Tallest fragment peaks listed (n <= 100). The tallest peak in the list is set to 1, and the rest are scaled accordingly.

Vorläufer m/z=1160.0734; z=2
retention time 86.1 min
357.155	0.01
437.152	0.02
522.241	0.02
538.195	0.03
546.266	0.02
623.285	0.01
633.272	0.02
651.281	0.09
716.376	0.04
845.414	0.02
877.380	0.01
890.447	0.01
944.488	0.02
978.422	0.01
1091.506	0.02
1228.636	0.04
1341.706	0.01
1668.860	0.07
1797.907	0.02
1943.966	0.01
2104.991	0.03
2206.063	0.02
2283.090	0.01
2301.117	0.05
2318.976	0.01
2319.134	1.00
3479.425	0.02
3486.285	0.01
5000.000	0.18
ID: ITC[Carbamidomethyl]FEPETIGNLVEGLDFHK
Estimated probability: 99%
Modifications: carbamidomethylation on C3; Molecular formula: C104H159N25O33S; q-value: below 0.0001; Order taken from the database: C3-F4, P6-E7, G10-L12, G15-L16, D17-K20
Fragment ions: 357.16 = b3-H2O+; 437.15 = internal C[Carbamidomethyl]FE; 522.24 = b4+; 538.20 = internal TC[Carbamidomethyl]FE; 546.27 = y4+; 623.29 = a5+; 633.27 = b5-H2O+; 651.28 = b5+; 716.38 = y6+; 845.41 = y7+; 877.38 = b7+; 890.45 = y16-H2O++; 944.49 = y8+; 978.42 = b8+; 1091.51 = b9+; 1228.64 = y11+; 1341.71 = y12+; 1668.86 = y15+; 1797.91 = y16+; 2104.99 = y18+; 2206.06 = y19+; 2319.13 = parent+

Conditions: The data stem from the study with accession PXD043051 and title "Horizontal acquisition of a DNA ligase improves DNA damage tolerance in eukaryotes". Sample organism: Adineta vaga. Sample details: material: whole animal soluble protein extract. Enzyme used for proteolysis: trypsin. Spectra from timsTOF Pro.